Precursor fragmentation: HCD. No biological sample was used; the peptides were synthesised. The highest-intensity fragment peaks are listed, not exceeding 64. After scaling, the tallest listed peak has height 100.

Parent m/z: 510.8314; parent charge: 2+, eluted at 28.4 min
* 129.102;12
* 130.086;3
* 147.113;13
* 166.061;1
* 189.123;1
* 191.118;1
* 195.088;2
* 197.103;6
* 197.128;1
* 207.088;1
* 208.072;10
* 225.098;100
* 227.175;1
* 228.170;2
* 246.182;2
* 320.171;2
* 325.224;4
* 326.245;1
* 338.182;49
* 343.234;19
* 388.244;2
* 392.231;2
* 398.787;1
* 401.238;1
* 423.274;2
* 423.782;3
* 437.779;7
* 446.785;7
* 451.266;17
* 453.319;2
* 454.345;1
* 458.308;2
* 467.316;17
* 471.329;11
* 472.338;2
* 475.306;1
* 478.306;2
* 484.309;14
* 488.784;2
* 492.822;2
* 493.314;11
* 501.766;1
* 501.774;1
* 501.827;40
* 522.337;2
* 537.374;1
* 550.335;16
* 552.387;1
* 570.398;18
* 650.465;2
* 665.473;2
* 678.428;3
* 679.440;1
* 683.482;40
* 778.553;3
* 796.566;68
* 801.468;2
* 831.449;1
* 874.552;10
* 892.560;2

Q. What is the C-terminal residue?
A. Lysine [K].

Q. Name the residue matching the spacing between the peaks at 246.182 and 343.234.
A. Difference 97.052, in line with proline (P) (residue mass 97.053).

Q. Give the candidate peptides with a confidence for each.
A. SHLLVKPVK
Match confidence: very strong
Other contenders: none found

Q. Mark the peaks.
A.
y1-H2O	129.102
y1-NH3	130.086
y1	147.113
a2	197.103
PV internal	197.128
b2-H2O	207.088
b2	225.098
LL internal	227.175
y2-H2O	228.170
y2	246.182
b3-H2O	320.171
y3-H2O	325.224
LLV internal	326.245
b3	338.182
y3	343.234
b7 2+	388.244
y7 2+	398.787
a4	423.274
b8 2+	437.779
b4	451.266
y4-H2O	453.319
y8 2+	467.316
y4	471.329
prec-H2O 2+	501.827
a5	522.337
b5	550.335
y5	570.398
b6	678.428
y6	683.482
y7	796.566
b8	874.552